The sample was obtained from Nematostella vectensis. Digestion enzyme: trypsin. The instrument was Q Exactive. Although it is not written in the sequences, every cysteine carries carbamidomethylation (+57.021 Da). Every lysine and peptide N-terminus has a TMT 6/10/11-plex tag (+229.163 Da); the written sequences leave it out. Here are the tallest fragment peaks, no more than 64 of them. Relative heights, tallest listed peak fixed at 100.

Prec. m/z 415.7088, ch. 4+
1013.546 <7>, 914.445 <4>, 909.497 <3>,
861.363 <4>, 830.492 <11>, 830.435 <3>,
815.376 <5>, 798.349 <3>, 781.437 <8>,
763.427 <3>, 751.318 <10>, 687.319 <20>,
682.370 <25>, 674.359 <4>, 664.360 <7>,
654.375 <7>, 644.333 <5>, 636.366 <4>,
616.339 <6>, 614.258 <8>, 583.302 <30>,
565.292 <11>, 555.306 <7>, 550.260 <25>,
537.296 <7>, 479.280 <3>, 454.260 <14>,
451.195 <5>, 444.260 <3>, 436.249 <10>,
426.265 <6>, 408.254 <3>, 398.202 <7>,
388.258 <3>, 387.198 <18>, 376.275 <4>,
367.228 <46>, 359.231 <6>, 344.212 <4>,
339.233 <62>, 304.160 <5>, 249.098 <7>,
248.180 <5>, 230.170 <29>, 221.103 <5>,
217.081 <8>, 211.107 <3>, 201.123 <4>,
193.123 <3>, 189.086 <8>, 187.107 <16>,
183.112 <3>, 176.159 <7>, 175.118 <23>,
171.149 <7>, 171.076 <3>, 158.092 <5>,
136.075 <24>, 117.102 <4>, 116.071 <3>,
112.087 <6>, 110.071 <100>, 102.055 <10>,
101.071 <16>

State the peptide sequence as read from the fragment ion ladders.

Precursor (4+) at m/z 415.7088: neutral mass 1658.806 Da.

y series from the C-terminal end, starting value H2O + H+ (19.018):
y1 175.118: +156.100 = R
y2 304.160: +129.042 = E
y3 451.195: +147.035 = M(+15.99)
y4 614.258: +163.063 = Y
y5 751.318: +137.060 = H
Final y -> MH+: 908.50 = a stretch of undetermined residues

The b-ion series, read from the N-terminus, with a start of 1.007 (one proton):
b1 367.228: +366.221 = H with the terminal +229.16
b2 454.260: +87.032 = S
b3 583.302: +129.042 = E
b4 682.370: +99.068 = V
b5 781.437: +99.067 = V
b6 909.497: +128.060 = Q

The peptide HSEVVQHYM[Oxidation]ER is the match, with a theoretical mass of 1658.804 Da.

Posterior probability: 99%
Identified fragments:
101.071  Q immonium
102.055  E immonium
110.071  H immonium
112.087  R-NH3 immonium
136.075  Y immonium
158.092  y1-NH3
175.118  y1
189.086  internal-SE-CO
217.081  internal-SE
230.170  tag ion
304.160  y2
339.233  a1
367.228  b1
387.198  y3-CH4SO
426.265  a2
436.249  b2-H2O
451.195  y3
454.260  b2
550.260  y4-CH4SO
555.306  a3
565.292  b3-H2O
583.302  b3
614.258  y4
654.375  a4
664.360  b4-H2O
682.370  b4
687.319  y5-CH4SO
751.318  y5
763.427  b5-H2O
781.437  b5
815.376  y6-CH4SO
861.363  y6-H2O
909.497  b6
914.445  y7-CH4SO